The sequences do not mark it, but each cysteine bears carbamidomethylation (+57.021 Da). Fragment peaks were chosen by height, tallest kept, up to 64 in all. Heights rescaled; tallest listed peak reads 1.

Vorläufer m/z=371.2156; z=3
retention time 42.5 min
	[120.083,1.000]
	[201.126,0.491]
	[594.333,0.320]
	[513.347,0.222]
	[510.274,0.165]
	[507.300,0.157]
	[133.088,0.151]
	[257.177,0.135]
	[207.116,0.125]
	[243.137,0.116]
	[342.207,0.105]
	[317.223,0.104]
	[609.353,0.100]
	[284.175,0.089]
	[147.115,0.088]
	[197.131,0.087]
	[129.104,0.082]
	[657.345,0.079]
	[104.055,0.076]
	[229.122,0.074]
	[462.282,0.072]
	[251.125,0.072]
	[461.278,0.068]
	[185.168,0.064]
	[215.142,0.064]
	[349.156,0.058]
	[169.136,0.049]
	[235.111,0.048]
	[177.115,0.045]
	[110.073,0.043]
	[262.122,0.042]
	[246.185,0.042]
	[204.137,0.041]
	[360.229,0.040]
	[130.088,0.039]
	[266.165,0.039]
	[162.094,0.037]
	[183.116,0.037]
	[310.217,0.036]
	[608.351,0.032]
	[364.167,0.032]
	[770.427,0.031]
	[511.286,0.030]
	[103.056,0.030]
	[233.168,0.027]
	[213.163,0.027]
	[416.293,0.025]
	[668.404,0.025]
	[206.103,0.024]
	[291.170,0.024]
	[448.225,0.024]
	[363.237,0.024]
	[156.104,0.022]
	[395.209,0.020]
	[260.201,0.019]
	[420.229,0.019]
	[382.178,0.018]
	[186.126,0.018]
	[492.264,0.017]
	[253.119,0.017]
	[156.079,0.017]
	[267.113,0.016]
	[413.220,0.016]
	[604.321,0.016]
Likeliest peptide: IEVIFPEHK
Confidence in the match: very high
Mods: none | Chemical formula: C53H82N12O14 | Calculated mass: 1110.6073 Da | Share of listed intensity explained: 41% | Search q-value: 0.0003 | Measured neutral mass: 1110.625 Da | Residues whose order the peaks leave open: I1-E2
Marked peaks:
147.115 y1
284.175 y2
413.220 y3
207.116 y3^2
510.274 y4
657.345 y5
770.427 y6
243.137 b2
342.207 b3
129.104 y1-18
130.088 y1-17
266.165 y2-18
395.209 y3-18
492.264 y4-18
215.142 a2
364.167 PEH internal
110.073 immonium H
120.083 immonium F

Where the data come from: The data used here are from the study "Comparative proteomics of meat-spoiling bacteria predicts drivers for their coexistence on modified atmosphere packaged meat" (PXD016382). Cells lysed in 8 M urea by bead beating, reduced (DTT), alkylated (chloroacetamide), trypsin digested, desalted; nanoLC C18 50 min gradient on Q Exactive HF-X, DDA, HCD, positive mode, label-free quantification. Conditions of this sample: material: bacterial cells; medium: meat simulation medium; time: exponential growth phase. Digestion enzyme: trypsin. MS instrument: Q Exactive HF-X | fragmentation: HCD.